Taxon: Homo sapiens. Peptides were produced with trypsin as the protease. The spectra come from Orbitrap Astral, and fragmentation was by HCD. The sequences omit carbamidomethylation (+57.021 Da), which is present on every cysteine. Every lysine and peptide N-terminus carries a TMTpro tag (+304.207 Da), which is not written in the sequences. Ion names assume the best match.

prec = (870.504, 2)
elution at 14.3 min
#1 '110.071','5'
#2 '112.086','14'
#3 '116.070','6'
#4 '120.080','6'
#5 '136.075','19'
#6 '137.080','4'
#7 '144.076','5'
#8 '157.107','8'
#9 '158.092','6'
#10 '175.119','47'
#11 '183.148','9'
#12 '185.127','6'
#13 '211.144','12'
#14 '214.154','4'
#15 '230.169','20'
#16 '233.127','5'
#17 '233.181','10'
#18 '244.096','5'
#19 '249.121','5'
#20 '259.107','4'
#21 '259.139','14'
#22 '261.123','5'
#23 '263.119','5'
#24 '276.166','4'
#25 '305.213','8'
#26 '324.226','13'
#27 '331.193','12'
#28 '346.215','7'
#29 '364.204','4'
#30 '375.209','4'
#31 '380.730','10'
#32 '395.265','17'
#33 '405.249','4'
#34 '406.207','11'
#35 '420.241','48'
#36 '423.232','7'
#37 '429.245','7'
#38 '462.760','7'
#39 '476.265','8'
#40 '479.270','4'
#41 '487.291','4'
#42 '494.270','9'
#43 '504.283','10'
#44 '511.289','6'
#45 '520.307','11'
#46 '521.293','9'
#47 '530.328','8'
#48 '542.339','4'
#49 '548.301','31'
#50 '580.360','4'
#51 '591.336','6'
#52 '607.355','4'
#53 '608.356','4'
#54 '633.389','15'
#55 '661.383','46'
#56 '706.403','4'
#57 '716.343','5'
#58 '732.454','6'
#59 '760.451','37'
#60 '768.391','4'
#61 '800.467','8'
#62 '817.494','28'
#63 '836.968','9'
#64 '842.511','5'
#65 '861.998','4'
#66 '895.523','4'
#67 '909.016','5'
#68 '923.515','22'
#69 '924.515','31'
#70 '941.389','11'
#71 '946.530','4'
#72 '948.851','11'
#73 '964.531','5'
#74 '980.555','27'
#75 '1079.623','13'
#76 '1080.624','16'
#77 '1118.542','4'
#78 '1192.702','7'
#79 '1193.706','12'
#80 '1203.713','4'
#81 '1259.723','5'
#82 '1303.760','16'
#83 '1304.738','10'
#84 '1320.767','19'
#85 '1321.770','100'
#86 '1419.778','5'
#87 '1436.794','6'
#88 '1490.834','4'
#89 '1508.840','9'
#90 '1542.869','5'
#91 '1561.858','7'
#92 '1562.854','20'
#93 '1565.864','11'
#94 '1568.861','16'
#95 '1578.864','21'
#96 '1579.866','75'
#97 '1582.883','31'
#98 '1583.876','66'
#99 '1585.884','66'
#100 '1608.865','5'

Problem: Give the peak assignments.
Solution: 112.086 = imm. R-NH3 | 120.080 = imm. F | 136.075 = imm. Y | 137.080 = imm. Y+i | 157.107 = y1-H2O | 158.092 = y1-NH3 | 175.119 = y1 | 259.139 = y2-NH3 | 276.166 = y2 | 305.213 = tag ion | 324.226 = int(PLL) | 395.265 = int(PLLA) | 406.207 = y3-NH3 | 420.241 = b1 | 423.232 = y3 | 476.265 = y4-H2O | 487.291 = int(YPLL) | 494.270 = y4 | 504.283 = int(QLVY) | 520.307 = a2 | 548.301 = b2 | 607.355 = y5 | 633.389 = a3 | 661.383 = b3 | 732.454 = a4 | 760.451 = b4 | 800.467 = y7-NH3 | 817.494 = y7 | 895.523 = a5 | 923.515 = b5 | 980.555 = y8 | 1079.623 = y9 | 1080.624 = y9+i | 1192.702 = y10 | 1320.767 = y11

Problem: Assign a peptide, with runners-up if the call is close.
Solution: DQLVYPLLAFTR, probability 99%

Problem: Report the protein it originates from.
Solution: F-box only protein 7 (FBXO7, Q9Y3I1), residues 310 to 321.